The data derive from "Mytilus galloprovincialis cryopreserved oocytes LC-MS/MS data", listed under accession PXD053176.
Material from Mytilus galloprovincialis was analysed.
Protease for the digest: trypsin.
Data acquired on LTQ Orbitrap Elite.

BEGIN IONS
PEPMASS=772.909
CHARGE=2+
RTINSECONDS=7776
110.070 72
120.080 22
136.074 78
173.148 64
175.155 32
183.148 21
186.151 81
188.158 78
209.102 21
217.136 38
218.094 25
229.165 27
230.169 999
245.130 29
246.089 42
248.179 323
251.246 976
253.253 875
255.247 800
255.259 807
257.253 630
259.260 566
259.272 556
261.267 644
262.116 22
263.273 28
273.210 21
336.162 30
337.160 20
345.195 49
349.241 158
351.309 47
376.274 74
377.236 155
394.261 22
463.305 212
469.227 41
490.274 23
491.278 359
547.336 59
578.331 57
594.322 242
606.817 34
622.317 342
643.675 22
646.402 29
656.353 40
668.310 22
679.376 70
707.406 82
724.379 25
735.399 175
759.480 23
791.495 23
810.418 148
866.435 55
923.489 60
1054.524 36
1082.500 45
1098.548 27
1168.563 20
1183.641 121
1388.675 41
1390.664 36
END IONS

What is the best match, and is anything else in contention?
#1 (+229.16)-FNMIMTDSK(+229.16) - firm

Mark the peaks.
| m/z | ion |
|---|---|
| 120.080 | Imm-F |
| 230.169 | cleaved tag |
| 349.241 | a1 |
| 376.274 | y1 |
| 377.236 | b1 |
| 463.305 | y2 |
| 491.278 | b2 |
| 578.331 | y3 |
| 594.322 | a3 |
| 622.317 | b3 |
| 679.376 | y4 |
| 707.406 | a4 |
| 735.399 | b4 |
| 810.418 | y5 |
| 866.435 | b5 |

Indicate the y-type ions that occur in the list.
y1, y2, y3, y4 and y5.

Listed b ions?
b1, b2, b3, b4 and b5.

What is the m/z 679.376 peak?
Ion: y4. m/z: 679.376. Corresponds to the last 4 residues (TDSK), charge 1+.